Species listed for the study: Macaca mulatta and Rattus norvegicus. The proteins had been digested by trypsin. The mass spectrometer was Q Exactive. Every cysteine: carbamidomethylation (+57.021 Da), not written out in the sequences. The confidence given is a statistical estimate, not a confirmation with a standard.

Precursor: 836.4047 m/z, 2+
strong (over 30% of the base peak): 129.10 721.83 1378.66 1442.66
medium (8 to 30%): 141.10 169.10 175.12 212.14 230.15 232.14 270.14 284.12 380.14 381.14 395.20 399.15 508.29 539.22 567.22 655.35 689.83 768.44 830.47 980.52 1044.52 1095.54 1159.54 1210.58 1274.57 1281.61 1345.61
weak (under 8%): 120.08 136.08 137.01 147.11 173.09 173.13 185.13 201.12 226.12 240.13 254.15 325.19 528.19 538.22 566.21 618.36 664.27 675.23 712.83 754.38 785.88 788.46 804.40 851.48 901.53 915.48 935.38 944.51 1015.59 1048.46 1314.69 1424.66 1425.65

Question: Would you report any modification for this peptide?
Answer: Yes. Present: oxidation on M8.

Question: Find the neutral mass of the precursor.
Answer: (m/z − 1.00728) × 2 = 1670.795 Da.

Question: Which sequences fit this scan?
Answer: TKPADDEM(+15.99)LFIYGR, probability 0.99

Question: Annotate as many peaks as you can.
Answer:
120.08 imm(F)
136.08 imm(Y)
175.12 y1
212.14 b2-H2O
230.15 b2
232.14 y2
284.12 internal PAD
395.20 y3
399.15 internal PADD
508.29 y4
528.19 internal PADDE
655.35 y5
675.23 internal PADDEM(+15.99)
689.83 y12-CH4SO^2
712.83 y12-H2O^2
721.83 y12^2
768.44 y6
785.88 y13^2
804.40 prec-CH4SO^2
851.48 y7-CH4SO
915.48 y7
980.52 y8-CH4SO
1044.52 y8
1095.54 y9-CH4SO
1159.54 y9
1210.58 y10-CH4SO
1274.57 y10
1281.61 y11-CH4SO
1345.61 y11
1378.66 y12-CH4SO
1442.66 y12

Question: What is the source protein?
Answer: Acyl-CoA-binding protein (DBI, A0A1D5QGH2, Macaca mulatta), residues 78 to 91; it is shared, with other genes numbering 1.

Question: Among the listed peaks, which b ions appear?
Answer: b2.